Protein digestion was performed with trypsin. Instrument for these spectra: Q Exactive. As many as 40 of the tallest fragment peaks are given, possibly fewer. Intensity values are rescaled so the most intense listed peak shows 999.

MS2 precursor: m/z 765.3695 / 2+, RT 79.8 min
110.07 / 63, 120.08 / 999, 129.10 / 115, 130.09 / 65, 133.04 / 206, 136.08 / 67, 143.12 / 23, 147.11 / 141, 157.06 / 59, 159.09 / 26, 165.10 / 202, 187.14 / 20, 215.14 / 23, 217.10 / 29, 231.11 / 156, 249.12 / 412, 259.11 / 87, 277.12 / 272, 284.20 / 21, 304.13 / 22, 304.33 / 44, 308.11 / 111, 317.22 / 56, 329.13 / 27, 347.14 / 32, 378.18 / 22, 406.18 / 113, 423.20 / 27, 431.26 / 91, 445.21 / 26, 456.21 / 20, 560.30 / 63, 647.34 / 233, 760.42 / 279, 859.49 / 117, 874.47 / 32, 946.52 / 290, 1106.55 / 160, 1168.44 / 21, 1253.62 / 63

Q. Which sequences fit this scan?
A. EFFC[Carbamidomethyl]SVLSENGIK (0.99)

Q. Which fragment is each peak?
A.
| m/z | ion |
|---|---|
| 147.11 | y1 |
| 317.22 | y3 |
| 431.26 | y4 |
| 560.30 | y5 |
| 647.34 | y6 |
| 760.42 | y7 |
| 859.49 | y8 |
| 946.52 | y9 |
| 1106.55 | y10 |
| 1253.62 | y11 |
| 277.12 | b2 |
| 129.10 | y1-H2O |
| 130.09 | y1-NH3 |
| 259.11 | b2-H2O |
| 406.18 | b3-H2O |
| 249.12 | a2 |
| 308.11 | FC[Carbamidomethyl] internal |
| 329.13 | C[Carbamidomethyl]SV-H2O internal |
| 347.14 | C[Carbamidomethyl]SV internal |
| 120.08 | imm(F) |
| 133.04 | imm(C(cam)) |

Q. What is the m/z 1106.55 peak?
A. For m/z 1106.55, the assignment is y10: the last 10 residues (CSVLSENGIK), charge 1+.

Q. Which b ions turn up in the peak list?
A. b2.